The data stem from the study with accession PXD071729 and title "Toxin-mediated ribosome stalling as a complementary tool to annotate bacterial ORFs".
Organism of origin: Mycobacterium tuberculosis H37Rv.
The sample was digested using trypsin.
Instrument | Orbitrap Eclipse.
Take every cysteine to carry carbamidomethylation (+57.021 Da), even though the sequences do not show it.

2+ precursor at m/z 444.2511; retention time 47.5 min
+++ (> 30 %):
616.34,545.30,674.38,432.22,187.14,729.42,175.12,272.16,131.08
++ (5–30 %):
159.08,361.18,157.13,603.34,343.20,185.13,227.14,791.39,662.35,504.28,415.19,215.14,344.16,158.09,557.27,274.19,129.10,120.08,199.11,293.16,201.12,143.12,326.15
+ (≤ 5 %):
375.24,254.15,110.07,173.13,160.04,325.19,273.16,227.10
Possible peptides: {"GTLADIAAR": "70%", "GTLAIDAAR": "20%"}
Measured neutral mass: 886.488 Da
Peaks accounted for for the leading candidate:
- y6, 616.34
- y5, 545.30
- y7, 729.42
- y1, 175.12
- b3, 272.16
- a2, 131.08
- b2, 159.08
- int(LA-CO), 157.13
- b4, 343.20
- int(LA), 185.13
- y1-NH3, 158.09
- b3-H2O, 254.15
- b4-H2O, 325.19
- y5++, 273.16
Probably mixed in: TLAVETVR (2+), giving b2 215.14, y2 274.19, y3 375.24, y4 504.28, y5 603.34, y6 674.38